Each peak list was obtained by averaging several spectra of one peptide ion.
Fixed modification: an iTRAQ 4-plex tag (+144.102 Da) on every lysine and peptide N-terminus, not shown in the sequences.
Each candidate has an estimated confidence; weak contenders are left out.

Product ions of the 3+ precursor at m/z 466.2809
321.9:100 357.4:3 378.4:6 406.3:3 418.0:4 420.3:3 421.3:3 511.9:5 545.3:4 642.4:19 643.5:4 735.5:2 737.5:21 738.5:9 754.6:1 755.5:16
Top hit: LIESPAPGIISR - 0.90
Modifications: only the fixed ones
Monoisotopic mass: 1395.8207 Da
Protein's organism: Arabidopsis thaliana
Residues the ladder does not order: L1-A6, G8-I9, I10-R12
Labelled peaks: 321.9 y6++, 378.4 b6++, 511.9 b9++, 545.3 y5, 642.4 y6, 643.5 y6 isotope, 737.5 b6-H2O, 738.5 b6-H2O isotope, 755.5 b6

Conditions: The sample under study is from Arabidopsis thaliana. Method used for fragmentation: CID. Expect fragment mass errors of up to 0.5 m/z.